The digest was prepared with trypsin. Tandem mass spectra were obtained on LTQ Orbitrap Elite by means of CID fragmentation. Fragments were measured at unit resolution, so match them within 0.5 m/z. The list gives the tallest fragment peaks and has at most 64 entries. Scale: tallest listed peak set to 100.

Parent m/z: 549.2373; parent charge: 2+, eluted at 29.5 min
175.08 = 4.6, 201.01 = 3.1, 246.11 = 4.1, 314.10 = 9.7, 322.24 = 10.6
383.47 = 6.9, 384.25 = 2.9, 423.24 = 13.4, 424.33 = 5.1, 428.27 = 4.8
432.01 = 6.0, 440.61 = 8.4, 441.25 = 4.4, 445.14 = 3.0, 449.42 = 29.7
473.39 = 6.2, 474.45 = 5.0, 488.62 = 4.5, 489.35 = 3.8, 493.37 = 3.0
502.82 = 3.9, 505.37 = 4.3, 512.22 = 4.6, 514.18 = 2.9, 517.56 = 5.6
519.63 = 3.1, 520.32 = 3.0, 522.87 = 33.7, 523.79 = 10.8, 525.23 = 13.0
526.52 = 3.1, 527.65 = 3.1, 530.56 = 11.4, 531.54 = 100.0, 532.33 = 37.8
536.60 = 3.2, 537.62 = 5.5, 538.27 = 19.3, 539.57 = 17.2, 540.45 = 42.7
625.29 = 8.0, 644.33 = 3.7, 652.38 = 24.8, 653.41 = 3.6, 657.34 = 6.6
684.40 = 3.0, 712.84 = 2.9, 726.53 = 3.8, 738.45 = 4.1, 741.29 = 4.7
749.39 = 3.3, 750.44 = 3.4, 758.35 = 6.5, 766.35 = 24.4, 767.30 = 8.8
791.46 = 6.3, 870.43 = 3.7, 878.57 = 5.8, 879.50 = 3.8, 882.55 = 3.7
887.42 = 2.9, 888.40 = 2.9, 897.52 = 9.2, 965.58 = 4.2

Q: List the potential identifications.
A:
1. EAMNNDTFR (very high)

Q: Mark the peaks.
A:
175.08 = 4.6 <y(1)>, 201.01 = 3.1 <?>, 246.11 = 4.1 <?>, 314.10 = 9.7 <b(3)-18>, 322.24 = 10.6 <y(2)>
383.47 = 6.9 <?>, 384.25 = 2.9 <?>, 423.24 = 13.4 <y(3)>, 424.33 = 5.1 <y(3) 13C>, 428.27 = 4.8 <b(4)-18>
432.01 = 6.0 <?>, 440.61 = 8.4 <?>, 441.25 = 4.4 <?>, 445.14 = 3.0 <?>, 449.42 = 29.7 <y(7)^2+>
473.39 = 6.2 <?>, 474.45 = 5.0 <?>, 488.62 = 4.5 <?>, 489.35 = 3.8 <?>, 493.37 = 3.0 <?>
502.82 = 3.9 <?>, 505.37 = 4.3 <?>, 512.22 = 4.6 <?>, 514.18 = 2.9 <?>, 517.56 = 5.6 <?>
519.63 = 3.1 <?>, 520.32 = 3.0 <y(4)-18>, 522.87 = 33.7 <?>, 523.79 = 10.8 <?>, 525.23 = 13.0 <?>
526.52 = 3.1 <?>, 527.65 = 3.1 <?>, 530.56 = 11.4 <?>, 531.54 = 100.0 <?>, 532.33 = 37.8 <?>
536.60 = 3.2 <?>, 537.62 = 5.5 <?>, 538.27 = 19.3 <y(4)>, 539.57 = 17.2 <?>, 540.45 = 42.7 <prec-18^2+>
625.29 = 8.0 <?>, 644.33 = 3.7 <?>, 652.38 = 24.8 <y(5)>, 653.41 = 3.6 <y(5) 13C>, 657.34 = 6.6 <b(6)-18>
684.40 = 3.0 <?>, 712.84 = 2.9 <?>, 726.53 = 3.8 <?>, 738.45 = 4.1 <?>, 741.29 = 4.7 <?>
749.39 = 3.3 <y(6)-17>, 750.44 = 3.4 <?>, 758.35 = 6.5 <b(7)-18>, 766.35 = 24.4 <y(6)>, 767.30 = 8.8 <y(6) 13C>
791.46 = 6.3 <?>, 870.43 = 3.7 <?>, 878.57 = 5.8 <?>, 879.50 = 3.8 <?>, 882.55 = 3.7 <?>
887.42 = 2.9 <?>, 888.40 = 2.9 <?>, 897.52 = 9.2 <y(7)>, 965.58 = 4.2 <?>

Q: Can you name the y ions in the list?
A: y1, y2, y3, y4, y5, y6 and y7.

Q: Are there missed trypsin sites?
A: Zero.